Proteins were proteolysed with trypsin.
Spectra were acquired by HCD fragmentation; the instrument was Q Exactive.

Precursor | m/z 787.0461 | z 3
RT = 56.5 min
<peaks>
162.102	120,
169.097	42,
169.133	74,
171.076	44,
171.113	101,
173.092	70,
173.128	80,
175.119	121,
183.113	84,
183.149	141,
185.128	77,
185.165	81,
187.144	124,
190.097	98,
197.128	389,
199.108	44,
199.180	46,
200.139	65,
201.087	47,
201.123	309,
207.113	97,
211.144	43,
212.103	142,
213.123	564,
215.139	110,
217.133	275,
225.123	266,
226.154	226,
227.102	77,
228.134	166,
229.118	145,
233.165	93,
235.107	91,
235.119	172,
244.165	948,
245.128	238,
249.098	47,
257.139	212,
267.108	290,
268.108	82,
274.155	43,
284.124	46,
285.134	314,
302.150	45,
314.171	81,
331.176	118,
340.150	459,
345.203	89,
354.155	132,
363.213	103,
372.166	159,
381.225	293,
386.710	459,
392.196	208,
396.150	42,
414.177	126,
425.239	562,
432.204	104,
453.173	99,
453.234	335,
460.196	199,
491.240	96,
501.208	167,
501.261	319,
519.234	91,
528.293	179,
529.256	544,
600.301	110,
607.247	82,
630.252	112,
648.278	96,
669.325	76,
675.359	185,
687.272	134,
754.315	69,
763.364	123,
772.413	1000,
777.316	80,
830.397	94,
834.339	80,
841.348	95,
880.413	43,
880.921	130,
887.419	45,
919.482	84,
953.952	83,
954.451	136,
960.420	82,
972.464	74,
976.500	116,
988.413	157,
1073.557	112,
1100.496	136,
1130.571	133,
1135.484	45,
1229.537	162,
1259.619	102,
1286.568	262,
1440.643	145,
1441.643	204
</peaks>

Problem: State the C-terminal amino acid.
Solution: The residue is lysine (K).

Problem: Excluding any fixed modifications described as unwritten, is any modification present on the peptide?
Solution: Yes, as follows: cyclisation to pyroglutamate on the N-terminus.

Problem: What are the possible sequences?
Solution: [Gln->pyro-Glu]-QLDLFSFHEEGPGFPFFHPK (0.99)

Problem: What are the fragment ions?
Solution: 772.413 is y6, 244.165 is y2, 425.239 is a4, 529.256 is internal PFFH, 340.150 is b3, 386.710 is y6++, 197.128 is a2, 453.234 is b4, 381.225 is y3, 225.123 is b2, 1286.568 is b11, 226.154 is y2-H2O, 392.196 is internal FPF, 1441.643 is b13 M+1, 675.359 is y5, 528.293 is y4, 501.208 is internal SFHE, 1229.537 is b10, 372.166 is internal SFH, 1440.643 is b13, 212.103 is internal GPG, 954.451 is y16++ M+1, 1100.496 is b9, 1130.571 is y10, 354.155 is internal SFH-H2O, 414.177 is internal FHE, 763.364 is y13++, 976.500 is y8, 1073.557 is y9, 600.301 is b5, 432.204 is internal FFH, 363.213 is y3-H2O, 1259.619 is y11, 453.173 is internal HEEG, 207.113 is b2-H2O, 519.234 is internal FSFH, 919.482 is y7, 953.952 is y16++, 669.325 is b6-H2O, 284.124 is internal EGP, 302.150 is internal PGF, 880.413 is y15++, 396.150 is internal HEE